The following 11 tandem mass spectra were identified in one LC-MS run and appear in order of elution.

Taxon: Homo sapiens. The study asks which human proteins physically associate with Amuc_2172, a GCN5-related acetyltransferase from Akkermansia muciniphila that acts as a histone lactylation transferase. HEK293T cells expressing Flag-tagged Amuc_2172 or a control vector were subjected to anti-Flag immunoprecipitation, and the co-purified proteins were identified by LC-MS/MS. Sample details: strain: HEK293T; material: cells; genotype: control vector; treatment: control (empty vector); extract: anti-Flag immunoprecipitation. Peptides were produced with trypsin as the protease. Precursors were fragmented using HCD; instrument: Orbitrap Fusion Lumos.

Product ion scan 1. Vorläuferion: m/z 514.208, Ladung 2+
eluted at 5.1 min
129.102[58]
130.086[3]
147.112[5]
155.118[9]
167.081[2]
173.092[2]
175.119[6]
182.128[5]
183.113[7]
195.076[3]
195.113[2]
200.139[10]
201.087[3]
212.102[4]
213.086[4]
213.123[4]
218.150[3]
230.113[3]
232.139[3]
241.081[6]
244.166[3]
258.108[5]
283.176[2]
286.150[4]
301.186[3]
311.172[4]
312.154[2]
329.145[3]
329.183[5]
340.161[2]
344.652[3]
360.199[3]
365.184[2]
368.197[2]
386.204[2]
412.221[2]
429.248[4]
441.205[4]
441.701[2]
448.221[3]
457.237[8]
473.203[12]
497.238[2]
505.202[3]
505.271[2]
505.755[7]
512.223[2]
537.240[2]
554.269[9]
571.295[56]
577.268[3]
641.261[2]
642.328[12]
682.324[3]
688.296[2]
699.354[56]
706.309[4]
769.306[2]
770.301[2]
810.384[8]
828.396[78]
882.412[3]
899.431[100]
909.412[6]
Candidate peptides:
1. QEEEM(ox)M(ox)AK: 0.90
Modifications: oxidation on M5 and oxidation on M6
Monoisotopic mass: 1026.3998 Da
Share of listed intensity explained: 18%
Protein: Myosin-9 (MYH9, P35579)
Fragment assignments:
y1 147.11
y2 218.15
y3 365.18
y4 512.22
y5 641.26
y6 770.30
b2 258.11
y1-H2O 129.10
y1-NH3 130.09
y3-CH4SO 301.19
y4-CH4SO 448.22
y6-CH4SO 706.31
b2-NH3 241.08
a2 230.11
parent-H2O++ 505.20
Probably co-isolated: KAEGAPNQGR/2 at m/z 514.27, with y1 175.12, b2 200.14, y2 232.14, b3 329.18, y3 360.20, b4 386.20, b5 457.24, y5 571.30, y6 642.33, y7 699.35, y8 828.40, y9 899.43

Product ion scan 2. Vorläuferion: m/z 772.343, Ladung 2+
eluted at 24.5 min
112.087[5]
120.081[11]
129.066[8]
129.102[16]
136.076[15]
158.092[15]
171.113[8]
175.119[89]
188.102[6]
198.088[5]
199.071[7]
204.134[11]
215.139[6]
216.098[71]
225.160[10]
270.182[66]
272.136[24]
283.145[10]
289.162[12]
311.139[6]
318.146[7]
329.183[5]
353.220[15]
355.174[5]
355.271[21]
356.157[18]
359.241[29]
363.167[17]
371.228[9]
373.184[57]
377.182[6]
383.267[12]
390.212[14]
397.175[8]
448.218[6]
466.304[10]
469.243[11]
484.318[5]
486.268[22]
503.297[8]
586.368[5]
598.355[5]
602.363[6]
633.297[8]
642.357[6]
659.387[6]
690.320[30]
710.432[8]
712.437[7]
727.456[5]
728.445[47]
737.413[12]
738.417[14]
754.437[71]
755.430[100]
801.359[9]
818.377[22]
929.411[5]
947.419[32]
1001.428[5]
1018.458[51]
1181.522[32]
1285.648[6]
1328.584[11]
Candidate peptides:
1. TNFYAEQGGQASDR: 0.99
Modifications: none
Monoisotopic mass: 1542.6699 Da
Share of listed intensity explained: 42%
Protein: Alanine--tRNA ligase, mitochondrial (AARS2, Q5JTZ9)
Fragment assignments:
y1 175.12
y3 377.18
y4 448.22
y6 633.30
y7 690.32
y8 818.38
y9 947.42
y10 1018.46
y11 1181.52
y12 1328.58
b2 216.10
b3 363.17
y1-NH3 158.09
y2-H2O 272.14
y8-NH3 801.36
y9-H2O 929.41
y10-NH3 1001.43
b2-H2O 198.09
b2-NH3 199.07
a2 188.10
FY-CO internal 283.15
FY internal 311.14
imm. R-NH3 112.09
imm. F 120.08
imm. Y 136.08

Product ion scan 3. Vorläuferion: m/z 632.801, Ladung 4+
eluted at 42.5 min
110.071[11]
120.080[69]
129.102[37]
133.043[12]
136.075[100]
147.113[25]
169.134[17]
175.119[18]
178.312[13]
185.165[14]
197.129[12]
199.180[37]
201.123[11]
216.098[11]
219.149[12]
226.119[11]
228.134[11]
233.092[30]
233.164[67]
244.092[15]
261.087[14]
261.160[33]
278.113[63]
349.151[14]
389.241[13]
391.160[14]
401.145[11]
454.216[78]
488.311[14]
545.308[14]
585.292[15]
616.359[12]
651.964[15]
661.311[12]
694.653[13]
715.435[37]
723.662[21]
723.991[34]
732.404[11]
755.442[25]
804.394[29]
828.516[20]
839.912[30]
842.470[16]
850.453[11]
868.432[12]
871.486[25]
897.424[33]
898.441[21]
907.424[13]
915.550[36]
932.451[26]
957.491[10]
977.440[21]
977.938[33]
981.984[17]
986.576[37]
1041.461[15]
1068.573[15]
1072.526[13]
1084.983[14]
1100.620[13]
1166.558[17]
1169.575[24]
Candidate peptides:
1. LFVSGAC(cam)DASAKLWDVREGMC(cam)R: 0.90
Modifications: carbamidomethylation on C7 and carbamidomethylation on C21
Monoisotopic mass: 2527.1770 Da
Share of listed intensity explained: 38%
Protein: Guanine nucleotide-binding protein G(I)/G(S)/G(T) subunit beta-1 (GNB1, P62873)
Fragment assignments:
y1 175.12
y7 907.42
y7++ 454.22
y10++ 661.31
y13++ 804.39
y14++ 839.91
y15++ 897.42
y16++ 977.44
y16+++ 651.96
y18++ 1041.46
y18+++ 694.65
y19++ 1084.98
y19+++ 723.66
b2 261.16
a2 233.16
SGA internal 216.10
imm. F 120.08
imm. C(cam) 133.04
y19+++ isotope 723.99
y16++ isotope 977.94

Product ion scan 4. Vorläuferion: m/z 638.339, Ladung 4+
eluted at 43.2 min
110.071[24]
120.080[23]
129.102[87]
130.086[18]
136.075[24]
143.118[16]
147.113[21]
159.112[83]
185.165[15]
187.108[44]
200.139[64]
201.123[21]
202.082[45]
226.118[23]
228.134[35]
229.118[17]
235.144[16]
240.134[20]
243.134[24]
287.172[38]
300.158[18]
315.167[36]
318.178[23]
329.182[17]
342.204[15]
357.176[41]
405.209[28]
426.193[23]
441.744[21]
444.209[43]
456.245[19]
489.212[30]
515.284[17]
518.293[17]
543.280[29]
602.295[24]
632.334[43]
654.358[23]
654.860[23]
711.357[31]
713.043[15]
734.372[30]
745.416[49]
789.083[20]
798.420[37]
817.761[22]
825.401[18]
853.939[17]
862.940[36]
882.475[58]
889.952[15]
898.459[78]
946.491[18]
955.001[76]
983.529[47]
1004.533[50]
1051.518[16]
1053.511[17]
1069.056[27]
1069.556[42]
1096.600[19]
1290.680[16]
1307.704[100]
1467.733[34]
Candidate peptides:
1. VSGGLEVLAEKC(cam)PNLTHLNLSGNK: 0.99
Modifications: carbamidomethylation on C12
Monoisotopic mass: 2549.3272 Da
Share of listed intensity explained: 82%
Protein: Acidic leucine-rich nuclear phosphoprotein 32 family member A (ANP32A, P39687)
Fragment assignments:
y1 147.11
y3 318.18
y4 405.21
y5 518.29
y6 632.33
y7 745.42
y8 882.48
y8++ 441.74
y9 983.53
y10 1096.60
y12 1307.70
y12++ 654.36
y13 1467.73
y13++ 734.37
y14++ 798.42
y15++ 862.94
y16++ 898.46
y17++ 955.00
y18++ 1004.53
y19++ 1069.06
y19+++ 713.04
y23+++ 817.76
b2 187.11
b6 543.28
y1-H2O 129.10
y1-NH3 130.09
y12-NH3 1290.68
y15-H2O++ 853.94
y16-NH3++ 889.95
y17-NH3++ 946.49
b3-H2O 226.12
a2 159.11
a6 515.28
NL-CO internal 200.14
LS internal 201.12
SGG internal 202.08
NL internal 228.13
EV internal 229.12
LE internal 243.13
GLE internal 300.16
NLS internal 315.17
AEK internal 329.18
LEV internal 342.20
GGLE internal 357.18
AEKC(cam) internal 489.21
imm. H 110.07
y12++ isotope 654.86
y19++ isotope 1069.56

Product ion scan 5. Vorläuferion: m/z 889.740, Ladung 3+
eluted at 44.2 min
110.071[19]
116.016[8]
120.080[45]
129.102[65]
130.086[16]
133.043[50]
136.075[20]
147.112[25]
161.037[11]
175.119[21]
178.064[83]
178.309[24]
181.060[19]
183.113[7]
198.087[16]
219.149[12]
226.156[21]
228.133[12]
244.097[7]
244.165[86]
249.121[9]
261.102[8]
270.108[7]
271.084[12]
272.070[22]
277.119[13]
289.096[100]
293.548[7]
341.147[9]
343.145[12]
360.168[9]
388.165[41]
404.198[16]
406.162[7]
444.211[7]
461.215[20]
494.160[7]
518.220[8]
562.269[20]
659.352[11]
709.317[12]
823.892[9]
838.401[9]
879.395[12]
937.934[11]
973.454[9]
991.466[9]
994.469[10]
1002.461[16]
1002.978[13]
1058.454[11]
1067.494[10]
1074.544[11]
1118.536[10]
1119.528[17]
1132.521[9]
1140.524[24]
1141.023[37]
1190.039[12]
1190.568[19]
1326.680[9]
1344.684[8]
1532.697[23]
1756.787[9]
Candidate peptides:
1. C(cam)QVFEETQIGGERYNFFTGC(cam)PK: 0.90
Modifications: carbamidomethylation on C1 and carbamidomethylation on C20
Monoisotopic mass: 2666.1894 Da
Share of listed intensity explained: 62%
Protein: T-complex protein 1 subunit eta (CCT7, Q99832)
Fragment assignments:
y1 147.11
y2 244.17
y3 404.20
y4 461.22
y5 562.27
y13 1532.70
y16++ 937.93
y17++ 1002.46
y19++ 1140.52
y20++ 1190.04
b2 289.10
b3 388.17
b19++ 1132.52
y1-H2O 129.10
y1-NH3 130.09
y2-H2O 226.16
y7-H2O 838.40
y15-NH3 1756.79
b2-H2O 271.08
b2-NH3 272.07
a1 133.04
a2 261.10
a3 360.17
QV internal 228.13
FT internal 249.12
FE internal 277.12
FEE internal 406.16
imm. F 120.08
imm. Y 136.08
y19++ isotope 1141.02

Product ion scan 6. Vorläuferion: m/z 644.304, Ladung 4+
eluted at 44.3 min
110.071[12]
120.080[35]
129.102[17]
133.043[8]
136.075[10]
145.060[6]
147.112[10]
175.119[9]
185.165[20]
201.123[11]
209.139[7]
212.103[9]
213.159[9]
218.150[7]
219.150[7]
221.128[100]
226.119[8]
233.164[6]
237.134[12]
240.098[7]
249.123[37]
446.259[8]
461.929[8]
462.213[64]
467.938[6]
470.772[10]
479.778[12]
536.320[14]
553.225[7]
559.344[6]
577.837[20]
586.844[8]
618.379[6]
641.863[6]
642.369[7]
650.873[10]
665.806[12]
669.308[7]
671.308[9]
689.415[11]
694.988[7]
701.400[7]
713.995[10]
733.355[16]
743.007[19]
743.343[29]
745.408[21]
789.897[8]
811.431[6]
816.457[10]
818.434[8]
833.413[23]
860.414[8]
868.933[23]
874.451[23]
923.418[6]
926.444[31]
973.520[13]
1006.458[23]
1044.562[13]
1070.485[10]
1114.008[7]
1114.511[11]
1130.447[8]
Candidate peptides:
1. TFVSGAC(cam)DASIKLWDVRDSMC(cam)R: 0.99
Modifications: carbamidomethylation on C7 and carbamidomethylation on C21
Monoisotopic mass: 2573.1825 Da
Share of listed intensity explained: 57%
Protein: Guanine nucleotide-binding protein G(I)/G(S)/G(T) subunit beta-2 (GNB2, P62879)
Fragment assignments:
y1 175.12
y4 553.23
y7 923.42
y7++ 462.21
y10++ 669.31
y11++ 733.36
y12++ 789.90
y13++ 833.41
y14++ 868.93
y15++ 926.44
y16++ 1006.46
y16+++ 671.31
y17+++ 694.99
y18++ 1070.49
y18+++ 714.00
y19++ 1114.01
y19+++ 743.01
b2 249.12
y14-NH3++ 860.41
a2 221.13
SG internal 145.06
SI internal 201.12
imm. F 120.08
imm. C(cam) 133.04
y19+++ isotope 743.34
y19++ isotope 1114.51

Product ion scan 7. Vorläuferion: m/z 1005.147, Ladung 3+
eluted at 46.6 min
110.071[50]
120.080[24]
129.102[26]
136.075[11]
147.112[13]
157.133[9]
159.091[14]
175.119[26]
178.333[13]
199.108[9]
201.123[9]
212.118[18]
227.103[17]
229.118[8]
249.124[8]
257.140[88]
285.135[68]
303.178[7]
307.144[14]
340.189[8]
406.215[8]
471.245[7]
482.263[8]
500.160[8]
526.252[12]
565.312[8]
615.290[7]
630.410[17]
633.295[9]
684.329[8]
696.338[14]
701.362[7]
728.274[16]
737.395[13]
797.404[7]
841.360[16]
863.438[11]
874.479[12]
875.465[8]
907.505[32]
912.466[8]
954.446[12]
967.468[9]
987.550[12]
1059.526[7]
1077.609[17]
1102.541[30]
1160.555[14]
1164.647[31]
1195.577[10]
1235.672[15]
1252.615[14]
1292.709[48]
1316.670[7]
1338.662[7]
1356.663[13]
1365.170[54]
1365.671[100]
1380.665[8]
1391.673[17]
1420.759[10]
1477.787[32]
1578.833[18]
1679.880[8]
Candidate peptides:
1. HFPELADSAINAQLDLC(cam)EDEDVSIRR: 0.90
Modifications: carbamidomethylation on C17
Monoisotopic mass: 3012.4247 Da
Share of listed intensity explained: 47%
Protein: Apoptosis inhibitor 5 (API5, Q9BZZ5)
Fragment assignments:
y1 175.12
y5 630.41
y7 874.48
y11 1391.67
y11++ 696.34
y19++ 1102.54
y24++ 1365.17
b2 285.14
b11 1195.58
y24-NH3++ 1356.66
a2 257.14
PEL internal 340.19
PELAD internal 526.25
imm. H 110.07
imm. F 120.08
y24++ isotope 1365.67

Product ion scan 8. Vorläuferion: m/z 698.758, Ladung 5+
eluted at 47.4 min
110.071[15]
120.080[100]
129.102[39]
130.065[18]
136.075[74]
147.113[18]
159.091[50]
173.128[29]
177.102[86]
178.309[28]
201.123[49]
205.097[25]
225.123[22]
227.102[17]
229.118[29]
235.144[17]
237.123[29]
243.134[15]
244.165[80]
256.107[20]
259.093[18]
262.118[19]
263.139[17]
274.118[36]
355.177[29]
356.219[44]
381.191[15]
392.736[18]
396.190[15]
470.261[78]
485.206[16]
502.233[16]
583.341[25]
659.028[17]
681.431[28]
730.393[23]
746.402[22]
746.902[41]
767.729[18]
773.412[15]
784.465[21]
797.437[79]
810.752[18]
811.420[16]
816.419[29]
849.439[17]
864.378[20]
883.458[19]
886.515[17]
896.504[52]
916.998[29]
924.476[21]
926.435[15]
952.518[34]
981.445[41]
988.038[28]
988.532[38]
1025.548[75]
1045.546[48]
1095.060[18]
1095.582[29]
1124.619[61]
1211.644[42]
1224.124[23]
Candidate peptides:
1. GFGFVTYATVEEVDAAMNARPHKVDGRVVEPK: 0.90
Modifications: none
Monoisotopic mass: 3488.7511 Da
Share of listed intensity explained: 39%
Fragment assignments:
y1 147.11
y2 244.17
y7 784.47
y7++ 392.74
y16++ 917.00
y17++ 952.52
y18++ 988.04
y18+++ 659.03
y19++ 1045.55
y20+++ 730.39
y21+++ 773.41
y22++ 1224.12
y22+++ 816.42
y23+++ 849.44
b2 205.10
b3 262.12
y1-H2O 129.10
b9-H2O 926.44
a2 177.10
imm. H 110.07
imm. F 120.08
imm. Y 136.08
y18++ isotope 988.53

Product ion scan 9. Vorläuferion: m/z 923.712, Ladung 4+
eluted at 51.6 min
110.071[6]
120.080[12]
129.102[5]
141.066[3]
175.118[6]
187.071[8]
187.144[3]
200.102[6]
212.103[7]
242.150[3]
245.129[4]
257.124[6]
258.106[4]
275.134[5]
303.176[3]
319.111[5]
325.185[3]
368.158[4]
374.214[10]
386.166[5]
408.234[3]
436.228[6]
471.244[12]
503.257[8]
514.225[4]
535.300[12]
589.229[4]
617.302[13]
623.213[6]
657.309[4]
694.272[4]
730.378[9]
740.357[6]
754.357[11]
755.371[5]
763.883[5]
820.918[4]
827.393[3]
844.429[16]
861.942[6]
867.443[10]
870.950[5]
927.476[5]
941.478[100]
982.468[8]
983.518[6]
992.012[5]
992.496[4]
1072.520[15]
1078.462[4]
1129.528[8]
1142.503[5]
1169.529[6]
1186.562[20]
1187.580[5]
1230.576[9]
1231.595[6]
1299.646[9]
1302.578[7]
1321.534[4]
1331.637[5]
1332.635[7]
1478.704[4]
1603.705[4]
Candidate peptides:
1. LGQHVPTLHPTSEELTIAGMTFTTFDLGGHEQAR: 0.90
Modifications: none
Monoisotopic mass: 3690.8100 Da
Share of listed intensity explained: 31%
Protein: Small COPII coat GTPase SAR1A (SAR1A, Q9NR31)
Fragment assignments:
y1 175.12
y3 374.21
y4 503.26
y7 754.36
y8 867.44
y9 982.47
y10 1129.53
y11 1230.58
y12 1331.64
y13 1478.70
b4 436.23
b5 535.30
b14++ 763.88
b16++ 870.95
b17++ 927.48
y12-H2O++ 657.31
b14-NH3++ 755.37
b16-H2O++ 861.94
a4 408.23
IAG internal 242.15
imm. H 110.07
imm. F 120.08
y12 isotope 1332.64

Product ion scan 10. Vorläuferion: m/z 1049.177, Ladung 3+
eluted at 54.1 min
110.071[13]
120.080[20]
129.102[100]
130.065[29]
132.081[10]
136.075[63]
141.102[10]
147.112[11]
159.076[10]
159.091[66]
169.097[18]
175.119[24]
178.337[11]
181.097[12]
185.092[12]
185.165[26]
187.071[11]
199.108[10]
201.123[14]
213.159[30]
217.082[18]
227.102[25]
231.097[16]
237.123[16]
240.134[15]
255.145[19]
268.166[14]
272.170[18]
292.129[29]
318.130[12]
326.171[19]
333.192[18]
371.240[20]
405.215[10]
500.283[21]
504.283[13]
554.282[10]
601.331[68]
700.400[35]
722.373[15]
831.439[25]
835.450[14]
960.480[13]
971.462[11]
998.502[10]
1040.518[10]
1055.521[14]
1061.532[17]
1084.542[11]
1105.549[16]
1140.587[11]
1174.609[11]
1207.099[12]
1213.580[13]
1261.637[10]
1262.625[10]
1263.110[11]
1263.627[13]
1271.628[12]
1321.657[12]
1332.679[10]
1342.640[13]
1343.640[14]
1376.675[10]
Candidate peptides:
1. LAQM(ox)C(cam)GLHIVVHADELEELINYYQDR: 0.90
Modifications: oxidation on M4 and carbamidomethylation on C5
Monoisotopic mass: 3144.5009 Da
Share of listed intensity explained: 15%
Protein: Clathrin heavy chain 1 (CLTC, Q00610)
Fragment assignments:
y1 175.12
y7 971.46
y8 1084.54
y9 1213.58
y10 1342.64
y21++ 1263.63
y22++ 1343.64
b9 1040.52
imm. H 110.07
imm. Y 136.08

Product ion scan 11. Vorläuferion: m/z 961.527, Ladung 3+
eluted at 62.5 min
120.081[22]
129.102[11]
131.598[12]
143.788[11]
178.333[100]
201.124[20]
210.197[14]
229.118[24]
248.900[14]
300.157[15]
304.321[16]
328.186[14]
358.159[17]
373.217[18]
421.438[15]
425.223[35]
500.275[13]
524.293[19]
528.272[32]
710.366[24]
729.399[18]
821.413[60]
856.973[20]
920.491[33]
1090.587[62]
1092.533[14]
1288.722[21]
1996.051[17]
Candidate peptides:
1. EVVEAVTIVETPPMVVVGIVGYVETPR: 0.90
Modifications: none
Monoisotopic mass: 2881.5511 Da
Share of listed intensity explained: 53%
Protein: Large ribosomal subunit protein uL3 (RPL3, P39023)
Fragment assignments:
y3 373.22
y7 821.41
y8 920.49
y10 1090.59
y12 1288.72
y16++ 856.97
b2 229.12
b3 328.19
b7-H2O 710.37
a2 201.12
VEA internal 300.16
PPMV internal 425.22
PPMVV internal 524.29